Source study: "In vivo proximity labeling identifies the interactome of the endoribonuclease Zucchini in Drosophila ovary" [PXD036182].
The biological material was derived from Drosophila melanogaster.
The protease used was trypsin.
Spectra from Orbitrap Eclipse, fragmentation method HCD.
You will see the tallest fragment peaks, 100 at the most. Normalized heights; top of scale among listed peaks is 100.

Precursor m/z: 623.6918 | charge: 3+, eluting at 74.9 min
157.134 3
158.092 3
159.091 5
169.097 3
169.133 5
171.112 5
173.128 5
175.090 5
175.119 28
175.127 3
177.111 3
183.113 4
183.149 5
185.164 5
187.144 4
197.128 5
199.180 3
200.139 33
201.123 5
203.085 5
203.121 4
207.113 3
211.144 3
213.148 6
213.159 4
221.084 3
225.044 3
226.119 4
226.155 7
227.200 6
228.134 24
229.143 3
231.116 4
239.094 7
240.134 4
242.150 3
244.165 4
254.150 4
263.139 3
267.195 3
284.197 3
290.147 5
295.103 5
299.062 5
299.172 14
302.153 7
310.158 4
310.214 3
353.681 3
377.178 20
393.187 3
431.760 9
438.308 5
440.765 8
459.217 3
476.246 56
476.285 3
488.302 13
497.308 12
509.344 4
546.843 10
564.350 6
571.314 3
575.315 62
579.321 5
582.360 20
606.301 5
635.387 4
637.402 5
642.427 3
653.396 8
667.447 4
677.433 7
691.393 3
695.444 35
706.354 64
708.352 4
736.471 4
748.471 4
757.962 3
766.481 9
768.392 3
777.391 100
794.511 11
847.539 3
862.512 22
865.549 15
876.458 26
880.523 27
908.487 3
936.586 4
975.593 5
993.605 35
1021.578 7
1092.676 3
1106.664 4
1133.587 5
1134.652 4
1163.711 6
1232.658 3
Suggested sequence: (cam)-GLAPKLVGSLVAMVVSDR
Certainty: fair, 65%
Precursor neutral mass: 1868.054 Da
Ion assignments: {"y1-NH3": 158.09, "int(AP)": 169.10, "int(VA)": 171.11, "int(SL-CO)": 173.13, "int(AM-CO)": 175.09, "y1": 175.12, "int(SL-H2O)": 183.11, "int(LV-CO)": 185.16, "a2": 200.14, "int(SL)": 201.12, "int(AM)": 203.09, "int(MV-CO)": 203.12, "int(LV)": 213.16, "int(PK)": 226.16, "b2": 228.13, "int(MV)": 231.12, "b5-NH3++": 254.15, "int(LVA)": 284.20, "y2": 290.15, "b3": 299.17, "int(VAM)": 302.15, "y6++": 353.68, "y3": 377.18, "b9-H2O++": 431.76, "int(PKLV)": 438.31, "b9++": 440.77, "y4-NH3": 459.22, "y4": 476.25, "b10-H2O++": 488.30, "b10++": 497.31, "b11++": 546.84, "y5": 575.32, "b12++": 582.36, "b6": 637.40, "y6": 706.35, "b7": 736.47, "y7": 777.39, "b9-H2O": 862.51, "y8": 876.46, "b9": 880.52, "b10-H2O": 975.59, "b10": 993.61, "b11": 1092.68, "y11": 1133.59, "b12": 1163.71, "y12": 1232.66}